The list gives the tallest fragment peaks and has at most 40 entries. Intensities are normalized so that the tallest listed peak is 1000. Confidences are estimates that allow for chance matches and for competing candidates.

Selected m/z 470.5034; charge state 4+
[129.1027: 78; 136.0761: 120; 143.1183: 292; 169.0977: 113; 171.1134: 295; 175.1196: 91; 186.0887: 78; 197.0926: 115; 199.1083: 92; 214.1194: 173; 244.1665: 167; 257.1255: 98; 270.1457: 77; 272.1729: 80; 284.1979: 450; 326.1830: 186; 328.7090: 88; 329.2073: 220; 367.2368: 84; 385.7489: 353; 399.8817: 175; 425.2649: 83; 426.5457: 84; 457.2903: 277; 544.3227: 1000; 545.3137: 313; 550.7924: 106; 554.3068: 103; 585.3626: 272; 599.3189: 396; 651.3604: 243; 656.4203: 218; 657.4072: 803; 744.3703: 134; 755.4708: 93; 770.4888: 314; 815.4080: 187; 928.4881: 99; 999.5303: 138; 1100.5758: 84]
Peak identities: 175.12 = y1+ +R, 425.26 = y3+ +LH, 554.31 = y4+ +E, 651.36 = y5+ +P, 326.18 = y5++, 136.08 = immonium Y
Top hit: HSGKIDSAVYGLPELHR, probability 90%
Theoretical neutral mass: 1877.9748 Da; Precursor error: +5.2 ppm; Share of listed intensity explained: 10%; Backbone bonds with an ion: 4 of 16; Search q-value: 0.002; Source protein: N-acetyl-gamma-glutamyl-phosphate reductase (argC, Q6M102); Protein positions: 119-135; Residues whose order the peaks leave open: H1-L12, L15-H16
Apparently also in the isolation window: VNPTALAFSHEPK, charge 3, m/z 470.92; its peaks: 214.12 = b2+, 244.17 = y2+, 744.37 = y6+, 815.41 = y7+, 928.49 = y8+, 999.53 = y9+, 1100.58 = y10+

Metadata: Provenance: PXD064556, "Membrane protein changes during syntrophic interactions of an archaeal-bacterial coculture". Organisms in this study: Nitratidesulfovibrio vulgaris str. Hildenborough and Methanococcus maripaludis S2. Sample details: material: whole cells; medium: CCMA medium, anaerobic, 37 °C; time: stationary phase. Enzymatic digestion was performed using trypsin. Which instrument and fragmentation? Orbitrap Exploris 480 and HCD.